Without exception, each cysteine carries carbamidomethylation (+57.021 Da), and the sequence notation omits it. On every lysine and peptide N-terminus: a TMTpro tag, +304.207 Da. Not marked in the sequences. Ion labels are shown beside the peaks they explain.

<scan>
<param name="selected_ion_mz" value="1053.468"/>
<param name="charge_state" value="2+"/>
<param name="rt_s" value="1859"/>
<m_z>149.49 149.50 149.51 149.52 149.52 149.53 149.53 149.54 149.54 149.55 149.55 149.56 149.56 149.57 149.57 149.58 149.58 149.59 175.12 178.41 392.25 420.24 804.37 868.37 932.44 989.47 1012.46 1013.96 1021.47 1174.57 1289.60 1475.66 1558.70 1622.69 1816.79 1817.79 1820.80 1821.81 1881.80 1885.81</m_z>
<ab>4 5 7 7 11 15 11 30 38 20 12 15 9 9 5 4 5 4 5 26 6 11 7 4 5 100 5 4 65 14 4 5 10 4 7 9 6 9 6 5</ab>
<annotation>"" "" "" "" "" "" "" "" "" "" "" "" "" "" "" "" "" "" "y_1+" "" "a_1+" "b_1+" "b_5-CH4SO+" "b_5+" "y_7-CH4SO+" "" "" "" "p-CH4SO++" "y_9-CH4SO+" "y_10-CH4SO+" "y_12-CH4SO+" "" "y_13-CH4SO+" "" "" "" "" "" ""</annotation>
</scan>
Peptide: DM(ox)GEDLECLCQIM(ox)R
Reliability: uncertain, 60%
Other candidates: something unlisted [uncertain, 40%]
Observed mass: 2104.921 Da

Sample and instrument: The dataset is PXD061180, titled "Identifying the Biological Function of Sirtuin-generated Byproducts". Sample source (organism): Homo sapiens. The sample: strain: HCT116; material: cell lysate; extract: soluble fraction after 48-58 °C heat gradient; multiplexed treatments: water control, O-acetyl-ADP-ribose, ADP-ribose, nicotinamide, NAD, AMP (1 mM each). Peptides were generated by digestion with trypsin. The instrument was Orbitrap Fusion Lumos, and the fragmentation method was HCD.